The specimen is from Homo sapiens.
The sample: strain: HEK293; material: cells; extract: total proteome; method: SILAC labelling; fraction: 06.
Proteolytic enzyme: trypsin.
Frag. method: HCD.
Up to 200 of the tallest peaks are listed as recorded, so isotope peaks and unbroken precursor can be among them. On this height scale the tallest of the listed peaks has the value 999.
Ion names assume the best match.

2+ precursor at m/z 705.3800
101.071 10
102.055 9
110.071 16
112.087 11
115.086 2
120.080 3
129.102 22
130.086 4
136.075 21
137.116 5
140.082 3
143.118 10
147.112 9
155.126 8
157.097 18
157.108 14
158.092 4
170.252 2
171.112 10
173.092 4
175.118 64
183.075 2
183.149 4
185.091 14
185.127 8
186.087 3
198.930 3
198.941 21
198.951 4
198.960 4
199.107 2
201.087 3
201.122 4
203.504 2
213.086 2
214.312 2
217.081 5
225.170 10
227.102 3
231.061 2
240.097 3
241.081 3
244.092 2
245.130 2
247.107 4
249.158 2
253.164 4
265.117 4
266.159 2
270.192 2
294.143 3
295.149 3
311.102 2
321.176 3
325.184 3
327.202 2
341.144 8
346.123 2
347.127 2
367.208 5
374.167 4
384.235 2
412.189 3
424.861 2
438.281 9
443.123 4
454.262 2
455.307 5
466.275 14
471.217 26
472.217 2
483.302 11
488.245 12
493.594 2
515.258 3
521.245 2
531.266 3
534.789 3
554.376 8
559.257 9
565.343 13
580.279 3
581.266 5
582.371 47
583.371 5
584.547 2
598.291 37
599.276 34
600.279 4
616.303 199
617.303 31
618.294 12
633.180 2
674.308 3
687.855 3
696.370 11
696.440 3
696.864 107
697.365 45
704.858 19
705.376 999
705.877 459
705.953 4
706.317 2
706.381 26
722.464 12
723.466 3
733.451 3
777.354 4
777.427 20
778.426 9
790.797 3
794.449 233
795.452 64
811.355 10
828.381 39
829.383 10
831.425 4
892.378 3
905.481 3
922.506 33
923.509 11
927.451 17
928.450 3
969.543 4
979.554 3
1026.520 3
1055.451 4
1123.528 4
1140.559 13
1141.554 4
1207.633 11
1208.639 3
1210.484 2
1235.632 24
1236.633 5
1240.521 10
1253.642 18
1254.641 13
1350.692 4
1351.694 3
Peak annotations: 175.118: y1+ | 488.245: y4+ | 616.303: y5+ | 828.381: y7+ | 927.451: y8+ | 1026.520: y9+ | 1140.559: y10+ | 1253.642: y11+ | 270.192: b2+ | 384.235: b3+ | 483.302: b4+ | 582.371: b5+ | 794.449: b7+ | 922.506: b8+ | 1235.632: b11+ | 157.108: y1-H2O+ | 158.092: y1-NH3+ | 374.167: y3-NH3+ | 471.217: y4-NH3+ | 598.291: y5-H2O+ | 599.276: y5-NH3+ | 811.355: y7-NH3+ | 1123.528: y10-NH3+ | 253.164: b2-NH3+ | 367.208: b3-NH3+ | 466.275: b4-NH3+ | 565.343: b5-NH3+ | 777.427: b7-NH3+ | 905.481: b8-NH3+ | 455.307: a4+ | 554.376: a5+ | 1207.633: a11+ | 696.370: precursor-H2O++ | 696.864: precursor-NH3++ | 705.376: precursor++ | 157.097: internal-PS-CO | 185.091: internal-PS | 213.086: internal-PD | 217.081: internal-SE | 244.092: internal-DQ | 327.202: internal-INV | 341.144: internal-PDQ | 101.071: imm. Q | 102.055: imm. E | 112.087: imm. R-NH3 | 472.217: y4-NH3+ isotope | 583.371: b5+ isotope | 600.279: y5-NH3+ isotope | 617.303: y5+ isotope | 697.365: precursor-NH3++ isotope | 705.877: precursor++ isotope | 706.381: precursor++ 2nd isotope | 778.426: b7-NH3+ isotope | 795.452: b7+ isotope | 829.383: y7+ isotope | 923.509: b8+ isotope | 928.450: y8+ isotope | 1141.554: y10+ isotope | 1208.639: a11+ isotope | 1236.633: b11+ isotope | 1254.641: y11+ isotope
First choice: RINVVPDQPSER
P(correct): 0.90
Other candidates: -
Calculated mass: 1408.7423 Da
Precursor error: +2.2 ppm
Protein match: UPF0415 protein C7orf25 (C7orf25, Q9BPX7)
Organism: Homo sapiens
Precursor neutral mass: 1408.745 Da
Order not fixed by the main ion series: P6-D7, P9-E11